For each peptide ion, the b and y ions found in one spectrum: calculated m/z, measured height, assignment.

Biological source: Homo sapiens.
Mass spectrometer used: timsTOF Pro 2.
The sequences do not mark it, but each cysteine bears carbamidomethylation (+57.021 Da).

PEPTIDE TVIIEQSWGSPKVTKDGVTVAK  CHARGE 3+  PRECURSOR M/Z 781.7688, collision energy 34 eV
'201.123': 20 "b2"
'314.207': 70 "b3"
'418.266': 30 "y4"
'427.292': 40 "b4"
'556.334': 25 "b5"
'574.356': 21 "y6"
'621.874': 25 "y12++"
'665.390': 24 "y13++"
'684.393': 21 "b6"
'689.383': 33 "y7"
'693.901': 19 "y14++"
'771.425': 23 "b7"
'786.941': 36 "y15++"
'817.478': 15 "y8"
'830.457': 33 "y16++"
'885.475': 18 "b16++"
'894.486': 38 "y17++"
'913.986': 5 "b17++"
'918.525': 14 "y9"
'957.504': 4 "b8"
'959.007': 63 "y18++"
'963.520': 13 "b18++"
'1014.525': 24 "b9"
'1015.549': 100 "y19++"
'1017.594': 8 "y10"
'1063.578': 23 "b20++"
'1072.092': 73 "y20++"
'1099.097': 9 "b21++"
'1101.557': 19 "b10"
'1121.626': 29 "y21++"
'1242.742': 4 "y12"
'1425.774': 4 "b13"

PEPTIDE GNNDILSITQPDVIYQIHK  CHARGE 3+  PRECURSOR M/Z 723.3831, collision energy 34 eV
'284.172': 6 "y2"
'286.115': 17 "b3"
'397.256': 38 "y3"
'401.142': 40 "b4"
'514.226': 36 "b5"
'525.314': 61 "y4"
'556.809': 31 "y9++"
'627.310': 21 "b6"
'671.362': 40 "y11++"
'688.378': 31 "y5"
'714.342': 36 "b7"
'727.904': 51 "y12++"
'771.420': 100 "y13++"
'801.462': 22 "y6"
'827.426': 27 "b8"
'827.962': 90 "y14++"
'884.504': 45 "y15++"
'900.530': 22 "y7"
'928.473': 29 "b9"
'942.017': 40 "y16++"
'999.039': 34 "y17++"
'1015.557': 24 "y8"
'1112.610': 62 "y9"
'1240.668': 8 "y10"
'1341.716': 32 "y11"
'1541.832': 6 "y13"

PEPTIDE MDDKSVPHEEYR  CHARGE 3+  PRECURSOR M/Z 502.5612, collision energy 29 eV
'247.075': 21 "b2"
'338.182': 26 "y2"
'362.102': 25 "b3"
'367.167': 40 "y5++"
'415.693': 25 "y6++"
'465.227': 21 "y7++"
'467.225': 12 "y3"
'490.197': 19 "b4"
'572.791': 20 "y9++"
'577.229': 14 "b5"
'596.267': 54 "y4"
'630.304': 26 "y10++"
'676.297': 11 "b6"
'687.818': 43 "y11++"
'733.326': 14 "y5"
'773.350': 12 "b7"
'830.379': 100 "y6"
'929.448': 9 "y7"
'1016.480': 28 "y8"

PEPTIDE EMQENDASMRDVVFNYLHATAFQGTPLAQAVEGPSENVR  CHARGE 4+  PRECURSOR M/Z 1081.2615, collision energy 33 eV
'388.230': 59 "y3"
'517.273': 67 "y4"
'529.267': 76 "y10++"
'701.358': 80 "y6"
'733.884': 50 "y14++"
'758.379': 100 "y7"
'887.422': 50 "y8"
'986.490': 44 "y9"
'1057.527': 86 "y10"
'1185.586': 29 "y11"
'1256.623': 35 "y12"

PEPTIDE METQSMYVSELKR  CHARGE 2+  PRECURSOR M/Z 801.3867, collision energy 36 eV
'261.090': 72 "b2"
'362.138': 48 "b3"
'545.341': 42 "y4"
'577.229': 64 "b5"
'632.373': 100 "y5"
'708.269': 52 "b6"
'731.441': 21 "y6"
'871.332': 25 "b7"
'894.504': 56 "y7"
'970.401': 21 "b8"
'1025.545': 57 "y8"
'1057.433': 9 "b9"
'1112.577': 20 "y9"
'1240.635': 9 "y10"
'1341.683': 52 "y11"

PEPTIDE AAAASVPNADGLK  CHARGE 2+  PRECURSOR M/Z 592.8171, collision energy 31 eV
'214.119': 9 "b3"
'285.156': 6 "b4"
'317.218': 6 "y3"
'372.188': 10 "b5"
'432.245': 3 "y4"
'471.256': 8 "b6"
'503.282': 6 "y5"
'568.309': 1 "b7"
'617.325': 6 "y6"
'714.378': 100 "y7"
'813.446': 10 "y8"
'868.416': 2 "b10"
'900.479': 34 "y9"
'971.516': 15 "y10"
'1042.553': 8 "y11"
'1113.590': 3 "y12"

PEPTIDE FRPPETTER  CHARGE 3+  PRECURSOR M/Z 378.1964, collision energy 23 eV
'304.162': 27 "y2"
'304.177': 40 "b2"
'314.166': 53 "b5++"
'401.230': 50 "b3"
'405.209': 54 "y3"
'415.206': 27 "y7++"
'493.257': 22 "y8++"
'506.257': 100 "y4"
'627.325': 95 "b5"
'635.299': 17 "y5"
'728.373': 20 "b6"
'732.352': 25 "y6"

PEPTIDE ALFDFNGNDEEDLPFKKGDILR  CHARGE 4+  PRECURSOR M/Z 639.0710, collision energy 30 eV
'287.171': 47 "y5++"
'332.197': 43 "b3"
'401.287': 35 "y3"
'447.224': 25 "b4"
'488.801': 57 "y8++"
'516.314': 33 "y4"
'537.327': 100 "y9++"
'573.336': 32 "y5"
'593.869': 58 "y10++"
'594.292': 55 "b5"
'651.382': 60 "y11++"
'701.430': 57 "y6"
'708.335': 21 "b6"
'715.904': 36 "y12++"
'765.357': 23 "b7"
'780.425': 45 "y13++"
'829.525': 15 "y7"
'837.938': 57 "y14++"
'879.400': 26 "b8"
'894.960': 47 "y15++"
'923.471': 67 "y16++"
'976.594': 27 "y8"
'980.492': 55 "y17++"
'990.971': 46 "b17++"
'1054.026': 73 "y18++"
'1073.647': 42 "y9"
'1111.540': 56 "y19++"
'1186.731': 43 "y10"
'1367.539': 39 "b12"

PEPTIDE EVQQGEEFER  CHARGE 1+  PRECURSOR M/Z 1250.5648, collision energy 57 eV
'451.230': 100 "y3"
'580.273': 64 "y4"
'709.315': 48 "y5"
'766.337': 12 "y6"
'1121.522': 39 "y9"

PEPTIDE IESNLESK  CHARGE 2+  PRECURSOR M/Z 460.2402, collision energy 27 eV
'234.145': 5 "y2"
'243.134': 5 "b2"
'330.166': 8 "b3"
'363.187': 9 "y3"
'444.209': 8 "b4"
'476.271': 4 "y4"
'557.293': 1 "b5"
'590.314': 6 "y5"
'677.346': 100 "y6"
'686.336': 4 "b6"
'773.368': 3 "b7"
'806.389': 91 "y7"

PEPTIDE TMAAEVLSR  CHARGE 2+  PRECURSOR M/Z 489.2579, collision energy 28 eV
'233.095': 12 "b2"
'262.151': 8 "y2"
'304.133': 14 "b3"
'375.170': 5 "b4"
'375.235': 12 "y3"
'474.303': 12 "y4"
'504.212': 4 "b5"
'603.346': 24 "y5"
'674.383': 34 "y6"
'745.420': 100 "y7"
'876.461': 9 "y8"

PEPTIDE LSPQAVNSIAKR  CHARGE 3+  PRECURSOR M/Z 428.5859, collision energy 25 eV
'287.687': 30 "y5++"
'298.176': 16 "b3"
'303.214': 32 "y2"
'344.709': 38 "y6++"
'374.251': 70 "y3"
'394.243': 32 "y7++"
'429.761': 46 "y8++"
'487.335': 32 "y4"
'493.791': 58 "y9++"
'542.317': 57 "y10++"
'574.367': 24 "y5"
'585.833': 45 "y11++"
'688.410': 33 "y6"
'710.383': 21 "b7"
'787.478': 23 "y7"
'858.516': 38 "y8"
'910.499': 6 "b9"
'986.574': 100 "y9"

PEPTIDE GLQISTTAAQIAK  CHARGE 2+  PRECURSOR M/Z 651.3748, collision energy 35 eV
'299.171': 38 "b3"
'412.255': 100 "b4"
'459.293': 38 "y4"
'499.287': 46 "b5"
'530.330': 54 "y5"
'601.367': 77 "y6"
'702.414': 97 "y7"
'803.462': 25 "y8"
'890.494': 85 "y9"
'1003.578': 29 "y10"